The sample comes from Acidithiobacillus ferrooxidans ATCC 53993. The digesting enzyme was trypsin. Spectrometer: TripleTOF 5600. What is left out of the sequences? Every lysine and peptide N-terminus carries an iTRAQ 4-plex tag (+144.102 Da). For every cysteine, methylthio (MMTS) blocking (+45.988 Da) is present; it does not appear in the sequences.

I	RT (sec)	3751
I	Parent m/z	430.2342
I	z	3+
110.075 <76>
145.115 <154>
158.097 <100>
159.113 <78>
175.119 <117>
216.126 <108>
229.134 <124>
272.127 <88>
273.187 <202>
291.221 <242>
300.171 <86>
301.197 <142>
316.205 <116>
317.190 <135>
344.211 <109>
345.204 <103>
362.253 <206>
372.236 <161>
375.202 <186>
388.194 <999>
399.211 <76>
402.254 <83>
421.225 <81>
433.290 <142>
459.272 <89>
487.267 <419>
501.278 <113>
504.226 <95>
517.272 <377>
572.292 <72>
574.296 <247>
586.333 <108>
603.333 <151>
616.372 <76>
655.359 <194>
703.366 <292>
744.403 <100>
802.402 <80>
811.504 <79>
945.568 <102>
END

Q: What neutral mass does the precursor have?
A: The expression (m/z − 1.00728) × 3 evaluates to 1287.681 Da.

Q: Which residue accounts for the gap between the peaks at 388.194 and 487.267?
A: With a residue mass of 99.068, valine (V) matches the gap of 99.073.

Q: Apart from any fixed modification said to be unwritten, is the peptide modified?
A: The answer is no.

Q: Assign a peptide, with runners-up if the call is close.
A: AGDVVSVAEAAR
Est. probability: 99%
Close rivals: nothing close

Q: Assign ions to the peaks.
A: y1 +R = 175.12, y3 +AA = 317.19, y5 +AE = 517.27, y7 +SV = 703.37, b3 +AGD = 388.19, b4 +V = 487.27, b5 +V = 586.33, y2-NH3 = 229.13, y3-NH3 = 300.17, b6-H2O = 655.36